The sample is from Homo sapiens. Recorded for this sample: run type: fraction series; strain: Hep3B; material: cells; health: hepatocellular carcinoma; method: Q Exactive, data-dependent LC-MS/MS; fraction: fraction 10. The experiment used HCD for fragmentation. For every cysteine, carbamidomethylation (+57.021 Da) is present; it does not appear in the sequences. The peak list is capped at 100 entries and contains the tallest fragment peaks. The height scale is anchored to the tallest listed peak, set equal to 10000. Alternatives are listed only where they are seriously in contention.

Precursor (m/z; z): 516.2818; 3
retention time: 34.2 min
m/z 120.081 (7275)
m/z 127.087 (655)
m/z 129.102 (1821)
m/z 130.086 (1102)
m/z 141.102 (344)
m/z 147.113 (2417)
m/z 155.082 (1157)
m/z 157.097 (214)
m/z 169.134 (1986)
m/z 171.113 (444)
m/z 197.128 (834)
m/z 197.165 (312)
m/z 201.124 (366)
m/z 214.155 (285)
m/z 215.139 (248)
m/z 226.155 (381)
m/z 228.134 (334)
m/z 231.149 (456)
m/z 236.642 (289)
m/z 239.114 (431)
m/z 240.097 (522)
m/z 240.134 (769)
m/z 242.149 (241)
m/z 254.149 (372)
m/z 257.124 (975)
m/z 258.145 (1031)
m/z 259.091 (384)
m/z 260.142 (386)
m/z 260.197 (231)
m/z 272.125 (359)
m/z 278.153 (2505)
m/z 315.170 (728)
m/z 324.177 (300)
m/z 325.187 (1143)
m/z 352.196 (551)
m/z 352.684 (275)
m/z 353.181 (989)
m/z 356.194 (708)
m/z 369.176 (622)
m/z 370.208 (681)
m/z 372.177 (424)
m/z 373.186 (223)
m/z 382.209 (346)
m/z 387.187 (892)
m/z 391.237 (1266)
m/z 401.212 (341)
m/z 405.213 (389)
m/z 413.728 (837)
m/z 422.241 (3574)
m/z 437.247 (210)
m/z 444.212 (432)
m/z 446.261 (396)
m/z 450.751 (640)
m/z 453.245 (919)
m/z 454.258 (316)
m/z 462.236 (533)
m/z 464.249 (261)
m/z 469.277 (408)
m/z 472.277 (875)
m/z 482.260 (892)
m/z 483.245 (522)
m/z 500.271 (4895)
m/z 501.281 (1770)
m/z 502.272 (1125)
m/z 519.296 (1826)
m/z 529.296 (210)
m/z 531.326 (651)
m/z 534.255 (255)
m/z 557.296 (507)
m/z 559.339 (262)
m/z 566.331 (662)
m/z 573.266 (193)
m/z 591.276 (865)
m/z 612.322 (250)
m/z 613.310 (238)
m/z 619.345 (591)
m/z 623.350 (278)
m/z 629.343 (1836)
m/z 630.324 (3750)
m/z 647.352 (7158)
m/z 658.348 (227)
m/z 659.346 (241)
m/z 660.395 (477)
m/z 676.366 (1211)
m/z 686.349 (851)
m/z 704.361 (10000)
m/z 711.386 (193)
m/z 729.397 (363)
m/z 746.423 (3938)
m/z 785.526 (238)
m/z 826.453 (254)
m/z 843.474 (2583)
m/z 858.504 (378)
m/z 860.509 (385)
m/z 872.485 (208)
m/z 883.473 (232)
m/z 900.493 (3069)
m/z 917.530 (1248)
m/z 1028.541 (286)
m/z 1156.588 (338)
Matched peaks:
| m/z | ion |
|---|---|
| 147.113 | y1 +K |
| 278.153 | y2 +M |
| 391.237 | y3 +I |
| 519.296 | y4 +Q |
| 746.423 | y6 +VQ |
| 843.474 | y7 +P |
| 422.241 | y7 2+ |
| 258.145 | b2 +KE |
| 387.187 | b3 +E |
| 500.271 | b4 +I |
| 324.177 | b5 2+ +F |
| 704.361 | b6 +G |
| 352.684 | b6 2+ |
| 401.212 | b7 2+ +P |
| 1028.541 | b9 +VQ |
| 129.102 | y1-H2O |
| 130.086 | y1-NH3 |
| 260.142 | y2-H2O |
| 502.272 | y4-NH3 |
| 729.397 | y6-NH3 |
| 826.453 | y7-NH3 |
| 413.728 | y7-NH3 2+ |
| 240.134 | b2-H2O |
| 369.176 | b3-H2O |
| 482.260 | b4-H2O |
| 483.245 | b4-NH3 |
| 315.170 | b5-H2O 2+ |
| 686.349 | b6-H2O |
| 472.277 | a4 |
| 676.366 | a6 |
| 127.087 | internal GP-CO |
| 155.082 | internal GP |
| 169.134 | internal PV-CO |
| 197.128 | internal PV |
| 214.155 | internal QI-CO |
| 228.134 | internal VQ |
| 242.149 | internal QI |
| 254.149 | internal GPV |
| 257.124 | internal QQ |
| 259.091 | internal EE |
| 325.187 | internal PVQ |
| 356.194 | internal VQQ |
| 370.208 | internal QQI |
| 372.177 | internal EEI |
| 382.209 | internal GPVQ |
| 453.245 | internal PVQQ |
| 469.277 | internal VQQI |
| 566.331 | internal PVQQI |
| 120.081 | imm F |
Leading candidate: KEEIFGPVQQIMK (prob. 99%)
Elemental formula: C70H115N17O20S; Monoisotopic mass: 1545.8225 Da; Error: +0.7 ppm; Bonds covered: 10 of 12; Measured neutral mass: 1545.824 Da; Order taken from the database: K1-E2, V8-Q9